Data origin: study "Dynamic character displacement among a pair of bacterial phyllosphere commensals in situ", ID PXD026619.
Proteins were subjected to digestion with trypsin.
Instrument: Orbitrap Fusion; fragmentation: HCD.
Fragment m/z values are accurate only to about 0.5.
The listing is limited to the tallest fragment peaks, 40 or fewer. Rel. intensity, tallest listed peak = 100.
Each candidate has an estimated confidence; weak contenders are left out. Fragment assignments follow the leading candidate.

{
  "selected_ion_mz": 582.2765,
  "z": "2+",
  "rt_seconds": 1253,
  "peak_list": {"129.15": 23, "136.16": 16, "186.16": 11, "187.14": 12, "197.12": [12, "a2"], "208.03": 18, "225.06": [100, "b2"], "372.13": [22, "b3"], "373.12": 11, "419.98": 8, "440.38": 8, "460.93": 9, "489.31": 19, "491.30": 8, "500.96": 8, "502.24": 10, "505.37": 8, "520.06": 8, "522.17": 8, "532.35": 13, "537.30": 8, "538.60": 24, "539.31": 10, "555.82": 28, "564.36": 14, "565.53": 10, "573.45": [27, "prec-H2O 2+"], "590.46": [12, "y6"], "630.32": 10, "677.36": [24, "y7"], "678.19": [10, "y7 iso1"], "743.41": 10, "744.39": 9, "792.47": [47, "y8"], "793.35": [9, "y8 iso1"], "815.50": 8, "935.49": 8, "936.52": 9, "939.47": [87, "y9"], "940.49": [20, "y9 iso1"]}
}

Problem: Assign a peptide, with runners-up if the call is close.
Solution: {"SHFDSSGTLGR": 0.99}

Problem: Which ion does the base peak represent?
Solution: The ion observed at m/z 225.06 is b2. It represents the first 2 residues (SH), charge 1+.

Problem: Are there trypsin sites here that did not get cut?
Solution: No missed sites.